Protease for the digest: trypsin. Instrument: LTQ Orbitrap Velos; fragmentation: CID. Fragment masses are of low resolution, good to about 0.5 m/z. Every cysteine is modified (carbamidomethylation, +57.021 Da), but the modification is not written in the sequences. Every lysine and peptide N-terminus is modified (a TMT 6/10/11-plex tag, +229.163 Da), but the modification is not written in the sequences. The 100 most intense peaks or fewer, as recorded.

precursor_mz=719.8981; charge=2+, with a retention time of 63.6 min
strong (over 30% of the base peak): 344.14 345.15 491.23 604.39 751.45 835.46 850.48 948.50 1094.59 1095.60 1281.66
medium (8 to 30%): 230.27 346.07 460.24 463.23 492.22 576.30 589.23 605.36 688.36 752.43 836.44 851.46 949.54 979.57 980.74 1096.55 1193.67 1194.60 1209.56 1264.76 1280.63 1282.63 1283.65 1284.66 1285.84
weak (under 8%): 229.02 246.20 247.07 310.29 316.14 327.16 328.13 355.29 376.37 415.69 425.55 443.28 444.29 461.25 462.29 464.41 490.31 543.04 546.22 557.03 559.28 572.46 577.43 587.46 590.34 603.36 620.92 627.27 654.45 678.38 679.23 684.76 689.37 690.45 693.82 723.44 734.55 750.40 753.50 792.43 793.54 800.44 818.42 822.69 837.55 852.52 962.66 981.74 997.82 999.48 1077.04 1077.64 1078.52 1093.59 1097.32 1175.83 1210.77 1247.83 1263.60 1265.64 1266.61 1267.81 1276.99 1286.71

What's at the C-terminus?
Arginine [R].

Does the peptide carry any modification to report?
Nope.

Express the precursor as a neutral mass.
Applying (m/z − 1.00728) × 2 yields 1437.782 Da.

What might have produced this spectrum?
NFLFVEDVAR
Estimated probability: 0.99
Close rivals: nothing close

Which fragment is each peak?
m/z 246.20: y2
m/z 345.15: y3
m/z 460.24: y4
m/z 589.23: y5
m/z 688.36: y6
m/z 835.46: y7
m/z 948.50: y8
m/z 1095.60: y9
m/z 344.14: b1
m/z 491.23: b2
m/z 604.39: b3
m/z 751.45: b4
m/z 850.48: b5
m/z 979.57: b6
m/z 1094.59: b7
m/z 1193.67: b8
m/z 1264.76: b9
m/z 443.28: y4-NH3
m/z 818.42: y7-NH3
m/z 1078.52: y9-NH3
m/z 587.46: b3-NH3
m/z 734.55: b4-NH3
m/z 316.14: a1
m/z 463.23: a2
m/z 576.30: a3
m/z 723.44: a4
m/z 461.25: y4 13C
m/z 492.22: b2 13C
m/z 605.36: b3 13C
m/z 689.37: y6 13C
m/z 752.43: b4 13C
m/z 836.44: y7 13C
m/z 851.46: b5 13C
m/z 949.54: y8 13C
m/z 980.74: b6 13C
m/z 1096.55: y9 13C
m/z 1194.60: b8 13C
m/z 1265.64: b9 13C

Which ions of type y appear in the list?
y2, y3, y4, y5, y6, y7, y8 and y9.

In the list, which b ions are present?
b1, b2, b3, b4, b5, b6, b7, b8 and b9.

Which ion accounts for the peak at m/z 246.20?
m/z 246.20 corresponds to y2, i.e. the last 2 residues (AR), charge 1+.

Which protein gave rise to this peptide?
NAD(P)-binding domain-containing protein (PECAL_5P25770, A0A8J2SVE1), residues 237 to 246.